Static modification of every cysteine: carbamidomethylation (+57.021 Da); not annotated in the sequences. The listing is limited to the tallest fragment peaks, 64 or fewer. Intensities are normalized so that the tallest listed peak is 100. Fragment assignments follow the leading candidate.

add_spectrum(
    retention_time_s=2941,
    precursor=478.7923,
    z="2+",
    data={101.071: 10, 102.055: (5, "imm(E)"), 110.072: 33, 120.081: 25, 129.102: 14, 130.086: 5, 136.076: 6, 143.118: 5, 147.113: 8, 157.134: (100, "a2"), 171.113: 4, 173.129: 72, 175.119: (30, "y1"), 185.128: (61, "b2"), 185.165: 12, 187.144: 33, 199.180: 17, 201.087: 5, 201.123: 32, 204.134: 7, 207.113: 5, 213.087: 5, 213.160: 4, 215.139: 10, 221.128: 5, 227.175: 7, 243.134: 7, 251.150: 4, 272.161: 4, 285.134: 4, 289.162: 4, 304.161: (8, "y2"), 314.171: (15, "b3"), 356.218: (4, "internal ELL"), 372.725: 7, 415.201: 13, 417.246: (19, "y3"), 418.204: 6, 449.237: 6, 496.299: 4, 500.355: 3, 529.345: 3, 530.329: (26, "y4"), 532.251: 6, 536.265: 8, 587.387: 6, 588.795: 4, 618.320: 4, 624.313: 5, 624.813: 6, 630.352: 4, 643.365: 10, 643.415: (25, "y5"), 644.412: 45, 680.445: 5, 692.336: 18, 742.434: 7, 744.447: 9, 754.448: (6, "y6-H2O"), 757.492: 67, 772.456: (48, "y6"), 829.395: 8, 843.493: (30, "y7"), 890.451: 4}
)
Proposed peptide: LAELLLER [almost certain, 99%]
Molecular formula: C43H77N11O13
Share of listed intensity explained: 38%
Backbone bonds with an ion: 7 of 7
Species: Mus musculus
Precursor neutral mass: 955.570 Da
Order not fixed by the main ion series: none

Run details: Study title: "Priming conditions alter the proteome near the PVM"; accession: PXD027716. Sample: Mus musculus. Sample details: strain: T. gondii ME49 expressing GFP and luciferase; material: bone marrow-derived dendritic cells; treatment: Toxoplasma gondii infection; time: 2 h post-infection. Proteins were digested with trypsin. Acquisition details: instrument Q Exactive HF, fragmentation HCD.